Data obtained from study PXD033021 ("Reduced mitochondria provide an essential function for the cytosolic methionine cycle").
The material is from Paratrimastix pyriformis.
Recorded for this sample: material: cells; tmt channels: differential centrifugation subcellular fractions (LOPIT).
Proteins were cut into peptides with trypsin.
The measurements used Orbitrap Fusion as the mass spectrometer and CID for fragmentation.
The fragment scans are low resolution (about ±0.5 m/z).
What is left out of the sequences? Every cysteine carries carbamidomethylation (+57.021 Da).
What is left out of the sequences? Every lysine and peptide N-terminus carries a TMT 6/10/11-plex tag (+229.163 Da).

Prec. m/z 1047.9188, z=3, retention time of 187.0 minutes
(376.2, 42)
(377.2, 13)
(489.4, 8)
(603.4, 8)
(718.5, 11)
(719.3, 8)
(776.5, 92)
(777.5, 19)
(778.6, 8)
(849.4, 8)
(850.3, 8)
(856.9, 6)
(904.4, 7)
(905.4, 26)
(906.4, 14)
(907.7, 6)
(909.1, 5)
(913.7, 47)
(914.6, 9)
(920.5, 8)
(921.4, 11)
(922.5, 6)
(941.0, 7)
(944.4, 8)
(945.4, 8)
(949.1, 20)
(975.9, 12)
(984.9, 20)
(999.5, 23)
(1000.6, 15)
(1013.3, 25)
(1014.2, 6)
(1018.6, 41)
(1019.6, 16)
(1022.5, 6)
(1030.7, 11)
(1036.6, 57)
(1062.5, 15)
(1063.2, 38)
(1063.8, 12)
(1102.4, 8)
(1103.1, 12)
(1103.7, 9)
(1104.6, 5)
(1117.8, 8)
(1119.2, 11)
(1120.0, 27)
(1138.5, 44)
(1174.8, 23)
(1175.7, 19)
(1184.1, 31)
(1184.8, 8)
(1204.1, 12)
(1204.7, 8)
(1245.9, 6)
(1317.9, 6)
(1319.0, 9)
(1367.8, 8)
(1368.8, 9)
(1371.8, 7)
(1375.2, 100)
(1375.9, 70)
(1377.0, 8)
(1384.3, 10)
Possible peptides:
#1 WSGLNLVTGDVINNLAAGVLEPAMTK, strong
PTMs: only the fixed ones; Intensity explained: 42%; Bonds covered: 10 of 25; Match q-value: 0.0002; From protein: T-complex protein 1 subunit alpha (PAPYR_5916, A0ABQ8UGI0); Order not fixed by the main ion series: W1-V7, T8-V11, I12-N14, A17-G18, P22-T25
Peak identities:
y5	776.5
b15^2	913.7
y1	376.2
y7	1018.6
b21^2	1184.1
y6	905.4
b18^2	1013.3
b7	999.5
y9 or b21-H2O^2	1174.8
b16^2	949.1
y5 13C	777.5
y7 13C	1019.6
b19^2	1062.5
b7 13C	1000.6
y6 13C	906.4
y1 13C	377.2
b20^2	1119.2
b11	1371.8
b15-H2O^2	904.4
b14^2	856.9